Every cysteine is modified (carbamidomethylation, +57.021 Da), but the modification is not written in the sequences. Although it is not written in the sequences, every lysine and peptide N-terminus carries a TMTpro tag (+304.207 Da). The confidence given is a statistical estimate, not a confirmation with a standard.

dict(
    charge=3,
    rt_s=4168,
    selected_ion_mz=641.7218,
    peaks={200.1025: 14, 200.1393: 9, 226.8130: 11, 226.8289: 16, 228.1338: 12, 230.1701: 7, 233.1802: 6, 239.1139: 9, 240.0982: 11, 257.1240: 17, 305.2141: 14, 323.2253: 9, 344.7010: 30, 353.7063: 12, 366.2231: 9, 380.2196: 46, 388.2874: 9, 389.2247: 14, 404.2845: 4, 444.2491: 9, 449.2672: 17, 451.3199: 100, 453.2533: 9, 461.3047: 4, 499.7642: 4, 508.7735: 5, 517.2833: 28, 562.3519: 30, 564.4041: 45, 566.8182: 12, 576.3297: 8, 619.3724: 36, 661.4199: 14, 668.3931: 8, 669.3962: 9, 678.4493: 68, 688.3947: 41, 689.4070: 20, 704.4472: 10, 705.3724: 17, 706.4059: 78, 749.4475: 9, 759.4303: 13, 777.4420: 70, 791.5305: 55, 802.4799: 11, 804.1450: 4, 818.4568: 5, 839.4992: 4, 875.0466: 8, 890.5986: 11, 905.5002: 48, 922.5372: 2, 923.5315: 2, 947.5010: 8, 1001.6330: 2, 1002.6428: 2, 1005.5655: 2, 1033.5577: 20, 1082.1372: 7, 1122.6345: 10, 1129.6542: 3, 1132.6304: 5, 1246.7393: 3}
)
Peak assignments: 451.3199 [y1 +K], 564.4041 [y2 +L], 678.4493 [y3 +N], 791.5305 [y4 +I], 890.5986 [y5 +V], 449.2672 [b2 +GS], 562.3519 [b3 +L], 619.3724 [b4 +G], 706.4059 [b5 +S], 777.4420 [b6 +A], 905.5002 [b7 +Q], 1033.5577 [b8 +Q], 1132.6304 [b9 +V], 661.4199 [y3-NH3], 1001.6330 [y6-NH3], 688.3947 [b5-H2O], 759.4303 [b6-H2O], 749.4475 [a6], 1005.5655 [a8], 200.1025 [int(AQ)], 200.1393 [int(QV-CO)], 228.1338 [int(QV)], 257.1240 [int(QQ)], 305.2141 [intact tag], 1002.6428 [y6-NH3 isotope]
Proposed peptides:
1. GSLGSAQQVINLK (0.99)
Mods: only the fixed ones | Chemical formula: C72[13C]14H149N19[15N]4O25 | Intensity explained: 65% | Cleavages seen: 11 of 12 | Protein's organism: Bdellovibrio bacteriovorus

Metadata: The sample under study is from Bdellovibrio bacteriovorus HD100. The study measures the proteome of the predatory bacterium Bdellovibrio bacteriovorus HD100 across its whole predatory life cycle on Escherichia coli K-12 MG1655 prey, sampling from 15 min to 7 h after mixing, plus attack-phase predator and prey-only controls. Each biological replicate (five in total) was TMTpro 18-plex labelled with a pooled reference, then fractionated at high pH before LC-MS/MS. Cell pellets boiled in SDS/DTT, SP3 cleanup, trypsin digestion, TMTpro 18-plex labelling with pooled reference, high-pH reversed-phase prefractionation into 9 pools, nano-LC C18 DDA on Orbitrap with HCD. Enzyme: trypsin. The data come from Orbitrap Fusion Lumos.